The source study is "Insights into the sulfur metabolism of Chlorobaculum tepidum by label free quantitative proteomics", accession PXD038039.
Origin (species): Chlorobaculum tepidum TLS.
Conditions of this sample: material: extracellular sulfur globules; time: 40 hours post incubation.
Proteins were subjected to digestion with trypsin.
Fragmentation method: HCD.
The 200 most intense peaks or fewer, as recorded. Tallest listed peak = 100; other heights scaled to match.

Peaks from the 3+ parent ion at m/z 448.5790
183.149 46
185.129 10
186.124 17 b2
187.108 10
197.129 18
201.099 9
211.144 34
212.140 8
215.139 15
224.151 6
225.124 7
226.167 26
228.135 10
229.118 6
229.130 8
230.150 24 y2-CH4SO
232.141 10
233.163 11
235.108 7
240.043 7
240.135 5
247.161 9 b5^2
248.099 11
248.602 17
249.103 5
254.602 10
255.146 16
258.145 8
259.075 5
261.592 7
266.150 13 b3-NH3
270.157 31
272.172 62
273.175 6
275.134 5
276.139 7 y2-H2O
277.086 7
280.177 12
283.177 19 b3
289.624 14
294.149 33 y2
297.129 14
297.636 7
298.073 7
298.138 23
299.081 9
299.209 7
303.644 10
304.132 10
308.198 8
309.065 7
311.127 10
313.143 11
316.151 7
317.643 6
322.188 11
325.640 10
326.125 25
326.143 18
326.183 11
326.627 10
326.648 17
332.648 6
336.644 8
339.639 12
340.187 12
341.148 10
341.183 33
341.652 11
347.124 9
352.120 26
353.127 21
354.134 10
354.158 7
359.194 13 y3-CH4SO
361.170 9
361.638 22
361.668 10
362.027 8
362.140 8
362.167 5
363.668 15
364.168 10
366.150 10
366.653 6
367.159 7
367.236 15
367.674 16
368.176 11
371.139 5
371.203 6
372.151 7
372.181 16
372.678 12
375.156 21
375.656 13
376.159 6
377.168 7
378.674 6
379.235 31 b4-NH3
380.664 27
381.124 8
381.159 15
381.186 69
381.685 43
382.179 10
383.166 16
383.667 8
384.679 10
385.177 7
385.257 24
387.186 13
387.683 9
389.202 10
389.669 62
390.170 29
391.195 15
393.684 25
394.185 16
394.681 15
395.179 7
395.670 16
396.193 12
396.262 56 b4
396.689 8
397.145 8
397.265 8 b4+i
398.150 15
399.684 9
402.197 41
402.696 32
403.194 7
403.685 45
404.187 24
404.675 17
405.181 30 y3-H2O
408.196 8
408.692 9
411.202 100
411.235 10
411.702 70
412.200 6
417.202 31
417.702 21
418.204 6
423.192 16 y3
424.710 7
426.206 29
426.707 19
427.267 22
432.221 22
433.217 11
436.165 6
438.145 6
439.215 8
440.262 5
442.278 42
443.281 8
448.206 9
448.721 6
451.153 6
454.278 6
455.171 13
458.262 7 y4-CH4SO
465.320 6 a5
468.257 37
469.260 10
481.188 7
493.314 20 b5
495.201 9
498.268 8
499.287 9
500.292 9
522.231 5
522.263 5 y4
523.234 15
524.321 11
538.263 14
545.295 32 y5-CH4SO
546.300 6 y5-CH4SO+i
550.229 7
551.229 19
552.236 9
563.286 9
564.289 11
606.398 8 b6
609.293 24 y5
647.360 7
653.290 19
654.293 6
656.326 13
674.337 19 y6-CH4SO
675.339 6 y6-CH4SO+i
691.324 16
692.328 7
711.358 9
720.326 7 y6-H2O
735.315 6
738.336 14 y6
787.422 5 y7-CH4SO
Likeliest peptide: GKPLPLESVEM(ox)K, probability 0.99
Elemental formula: C59H102N14O19S
Theoretical neutral mass: 1342.7166 Da
Mass error: -1.1 ppm
Protein match: C-type cytochrome, putative (CT0188, Q8KFY2)
Location: 115-126
Protein's organism: Chlorobaculum tepidum
Precursor neutral mass: 1342.715 Da